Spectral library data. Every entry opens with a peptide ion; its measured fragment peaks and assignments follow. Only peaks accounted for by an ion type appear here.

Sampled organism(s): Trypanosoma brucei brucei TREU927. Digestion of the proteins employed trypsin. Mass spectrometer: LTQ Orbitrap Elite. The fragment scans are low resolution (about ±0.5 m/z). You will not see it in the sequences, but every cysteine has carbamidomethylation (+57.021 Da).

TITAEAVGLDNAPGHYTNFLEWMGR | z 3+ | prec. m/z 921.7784
• 549.4=4 (y4)
• 569.3=8 (b6-H2O)
• 668.5=15 (b7-H2O or y17-H2O+++)
• 725.5=4 (b8-H2O)
• 804.8=47 (y13++)
• 840.3=14 (y14++)
• 897.1=8 (y15++)
• 954.8=26 (y16++)
• 1011.3=31 (y17++)
• 1039.7=100 (y18++)
• 1052.6=6 (y8)
• 1085.7=4 (b11)
• 1089.3=40 (y19++)
• 1124.9=30 (y20++)
• 1156.7=8 (b12)
• 1157.7=6 (b12 13C)
• 1189.1=7 (y21++)
• 1224.8=12 (y22++)
• 1275.5=55 (y23++)
Est. probability: 99%

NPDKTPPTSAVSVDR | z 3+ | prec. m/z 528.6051
• 272.2=35 (y2-H2O)
• 288.3=13 (y5++)
• 389.3=31 (y3)
• 460.9=23 (b9-H2O++)
• 469.9=13 (b9++)
• 476.3=95 (y4)
• 477.2=19 (y4 13C)
• 491.0=43 (y14+++)
• 496.5=74 (b10-H2O++)
• 505.4=100 (b10++)
• 555.0=62 (b11++)
• 556.3=16 (b5)
• 575.4=78 (y5)
• 576.5=15 (y5 13C)
• 598.6=24 (b12++)
• 629.6=10 (y12++)
• 646.6=16 (y6)
• 686.8=21 (y13++)
• 733.5=14 (y7)
• 735.8=11 (y14++)
Est. probability: 99%

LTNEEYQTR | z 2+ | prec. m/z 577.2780
• 187.2=4 (a2)
• 215.1=10 (b2)
• 276.1=10 (y2)
• 311.3=3 (b3-H2O)
• 404.2=15 (y3)
• 458.2=8 (b4)
• 470.3=27 (y7++)
• 520.9=16 (y8++)
• 567.4=38 (y4)
• 568.4=100 (prec-H2O++)
• 587.3=3 (b5)
• 696.4=23 (y5)
• 697.5=7 (y5 13C)
• 750.4=4 (b6)
• 825.4=11 (y6)
• 826.5=4 (y6 13C)
• 939.5=33 (y7)
• 940.5=10 (y7 13C)
Est. probability: 99%